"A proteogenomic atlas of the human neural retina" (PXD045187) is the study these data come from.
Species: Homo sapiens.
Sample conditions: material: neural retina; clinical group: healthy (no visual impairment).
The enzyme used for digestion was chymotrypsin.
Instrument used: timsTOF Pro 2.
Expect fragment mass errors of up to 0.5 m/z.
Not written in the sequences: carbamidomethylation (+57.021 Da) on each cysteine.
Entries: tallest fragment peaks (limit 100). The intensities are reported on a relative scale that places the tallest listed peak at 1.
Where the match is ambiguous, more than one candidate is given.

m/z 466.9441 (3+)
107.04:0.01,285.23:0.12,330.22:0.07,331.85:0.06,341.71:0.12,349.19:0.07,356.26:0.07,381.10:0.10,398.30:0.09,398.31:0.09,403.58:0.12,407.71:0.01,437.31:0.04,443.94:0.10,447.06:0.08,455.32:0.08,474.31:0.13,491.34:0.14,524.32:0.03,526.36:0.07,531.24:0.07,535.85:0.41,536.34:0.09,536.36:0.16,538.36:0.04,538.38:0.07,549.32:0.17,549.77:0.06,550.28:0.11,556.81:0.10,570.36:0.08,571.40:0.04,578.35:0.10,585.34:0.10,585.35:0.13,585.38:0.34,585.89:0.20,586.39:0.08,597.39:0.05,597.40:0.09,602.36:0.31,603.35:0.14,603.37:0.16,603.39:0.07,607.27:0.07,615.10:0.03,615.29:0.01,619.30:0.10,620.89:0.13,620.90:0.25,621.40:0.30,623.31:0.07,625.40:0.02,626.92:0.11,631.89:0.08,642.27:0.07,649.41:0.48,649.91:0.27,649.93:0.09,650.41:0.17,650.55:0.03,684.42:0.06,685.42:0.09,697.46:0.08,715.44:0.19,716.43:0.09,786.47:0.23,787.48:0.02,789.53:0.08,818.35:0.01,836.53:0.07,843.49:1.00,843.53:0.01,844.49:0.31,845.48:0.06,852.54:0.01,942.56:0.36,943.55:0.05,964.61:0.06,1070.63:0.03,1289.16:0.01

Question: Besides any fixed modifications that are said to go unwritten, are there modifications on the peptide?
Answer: No.

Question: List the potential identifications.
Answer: TGAVKVGAIQRWL
Conf.: very high

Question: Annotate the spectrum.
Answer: {"843.49": "y7", "649.41": "y12^2", "535.85": "y9^2", "942.56": "y8", "585.38": "y10^2", "602.36": "y4", "620.90": "y11^2", "786.47": "y6", "715.44": "y5", "603.35": "y4 iso1", "474.31": "y3", "716.43": "y5 iso1", "697.46": "y5-H2O", "538.38": "b6-H2O", "684.42": "b8", "943.55": "y8 iso1", "1070.63": "y9", "787.48": "y6 iso1"}

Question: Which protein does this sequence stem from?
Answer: Endoplasmic reticulum resident protein 29 (ERP29, P30040), residues 133 to 145.

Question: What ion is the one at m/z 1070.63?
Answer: The identity of the m/z 1070.63 peak is y9: the last 9 residues (KVGAIQRWL), charge 1+.